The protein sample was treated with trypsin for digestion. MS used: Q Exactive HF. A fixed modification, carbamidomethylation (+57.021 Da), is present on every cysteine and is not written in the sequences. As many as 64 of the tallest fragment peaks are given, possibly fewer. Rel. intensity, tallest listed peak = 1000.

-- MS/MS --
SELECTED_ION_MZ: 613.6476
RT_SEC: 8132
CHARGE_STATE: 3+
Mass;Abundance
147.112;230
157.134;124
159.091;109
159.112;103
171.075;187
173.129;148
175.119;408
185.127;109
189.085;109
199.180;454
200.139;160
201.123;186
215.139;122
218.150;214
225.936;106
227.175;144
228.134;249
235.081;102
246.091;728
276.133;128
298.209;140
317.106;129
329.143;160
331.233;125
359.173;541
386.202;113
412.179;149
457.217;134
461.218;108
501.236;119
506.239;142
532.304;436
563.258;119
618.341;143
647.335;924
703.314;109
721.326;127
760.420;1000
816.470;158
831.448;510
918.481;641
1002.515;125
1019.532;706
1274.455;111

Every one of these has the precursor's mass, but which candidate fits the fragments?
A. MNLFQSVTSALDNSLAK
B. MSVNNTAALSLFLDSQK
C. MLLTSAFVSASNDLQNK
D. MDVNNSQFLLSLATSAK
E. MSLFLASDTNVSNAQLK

Option A: MNLFQSVTSALDNSLAK. b and y ions matched: 13 for A, 1 for B, 2 for C, 2 for D and 1 for E.

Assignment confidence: 99%
Ions assigned: y1 147.11; int(AL-CO) 157.13; int(TS-H2O) 171.08; int(AL) 185.13; int(TS) 189.09; y2-H2O 200.14; y2-NH3 201.12; y2 218.15; int(NL) 228.13; b2 246.09; int(FQ) 276.13; int(DNS) 317.11; y3 331.23; b3 359.17; int(NSLA) 386.20; b4 506.24; y5 532.30; y6 647.34; b6-H2O 703.31; b6 721.33; y7 760.42; y8 831.45; y9 918.48; y10-NH3 1002.52; y10 1019.53